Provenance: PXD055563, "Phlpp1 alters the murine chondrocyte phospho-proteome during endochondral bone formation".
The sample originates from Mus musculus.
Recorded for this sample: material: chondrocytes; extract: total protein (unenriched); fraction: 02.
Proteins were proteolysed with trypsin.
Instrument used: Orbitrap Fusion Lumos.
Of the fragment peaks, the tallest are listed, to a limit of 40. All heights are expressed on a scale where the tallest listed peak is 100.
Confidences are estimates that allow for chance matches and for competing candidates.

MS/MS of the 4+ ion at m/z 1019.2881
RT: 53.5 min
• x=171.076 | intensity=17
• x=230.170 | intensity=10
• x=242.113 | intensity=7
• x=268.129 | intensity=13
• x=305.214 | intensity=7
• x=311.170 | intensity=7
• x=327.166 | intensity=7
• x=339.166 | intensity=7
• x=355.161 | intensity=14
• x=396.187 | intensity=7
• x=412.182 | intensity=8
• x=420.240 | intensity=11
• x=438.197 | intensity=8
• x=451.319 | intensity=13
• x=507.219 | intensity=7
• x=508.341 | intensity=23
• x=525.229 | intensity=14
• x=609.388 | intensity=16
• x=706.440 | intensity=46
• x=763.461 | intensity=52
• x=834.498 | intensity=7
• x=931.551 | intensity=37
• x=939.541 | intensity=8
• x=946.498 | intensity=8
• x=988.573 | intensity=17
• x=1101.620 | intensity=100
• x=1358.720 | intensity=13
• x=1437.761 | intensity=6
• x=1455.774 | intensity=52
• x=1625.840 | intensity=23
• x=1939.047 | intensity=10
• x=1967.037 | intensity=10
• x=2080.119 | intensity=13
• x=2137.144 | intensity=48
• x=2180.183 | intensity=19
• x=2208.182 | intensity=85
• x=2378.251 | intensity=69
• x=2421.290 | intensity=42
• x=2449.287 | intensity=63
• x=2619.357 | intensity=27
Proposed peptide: unknown
Measured neutral mass: 4073.123 Da